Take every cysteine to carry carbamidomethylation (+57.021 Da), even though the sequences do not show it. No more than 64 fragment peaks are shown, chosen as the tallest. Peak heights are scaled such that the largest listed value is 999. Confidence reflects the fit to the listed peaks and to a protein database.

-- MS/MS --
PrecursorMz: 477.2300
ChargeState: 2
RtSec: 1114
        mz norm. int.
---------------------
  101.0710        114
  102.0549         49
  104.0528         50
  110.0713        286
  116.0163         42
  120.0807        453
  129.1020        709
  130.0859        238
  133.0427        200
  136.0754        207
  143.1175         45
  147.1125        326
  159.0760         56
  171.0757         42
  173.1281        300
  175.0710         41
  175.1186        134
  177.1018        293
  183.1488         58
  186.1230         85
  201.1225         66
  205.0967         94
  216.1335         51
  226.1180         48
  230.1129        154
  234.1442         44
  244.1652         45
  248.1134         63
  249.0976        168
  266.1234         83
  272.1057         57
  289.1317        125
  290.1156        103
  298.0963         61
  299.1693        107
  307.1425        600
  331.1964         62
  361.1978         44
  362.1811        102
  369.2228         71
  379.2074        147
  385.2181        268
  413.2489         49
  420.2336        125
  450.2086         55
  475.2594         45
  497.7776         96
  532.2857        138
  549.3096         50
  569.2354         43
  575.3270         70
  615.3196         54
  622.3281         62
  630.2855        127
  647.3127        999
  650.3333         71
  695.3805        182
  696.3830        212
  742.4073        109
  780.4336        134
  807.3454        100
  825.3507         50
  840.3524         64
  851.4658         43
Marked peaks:
| m/z | ion |
|---|---|
| 647.3127 | b5 |
| 129.1020 | y1-H2O |
| 307.1425 | y2 |
| 120.0807 | immonium F |
| 147.1125 | y1 |
| 385.2181 | b3 |
| 130.0859 | y1-NH3 |
| 133.0427 | immonium C(cam) |
| 532.2857 | b4 |
| 630.2855 | b5-NH3 |
| 289.1317 | y2-H2O |
| 290.1156 | y2-NH3 |
| 807.3454 | b6 |
| 569.2354 | y4 |
Top hit: RLDFDCK
Certainty: 98%
Modifications: only the fixed ones; Mass error: +1.9 ppm; Matched intensity: 48%; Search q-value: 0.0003; From protein: Endophilin-A3-like (LOC116296801, A0A6P8HZC3); Residues: 165-171; Precursor neutral mass: 952.445 Da; Residues the ladder does not order: R1-D3

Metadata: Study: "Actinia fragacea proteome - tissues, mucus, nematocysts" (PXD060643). Sample species: Actinia fragacea. Recorded for this sample: material: nematocysts; extract: SDT buffer protein extract, trypsin digest. The protease here was trypsin. The instrument was Q Exactive HF.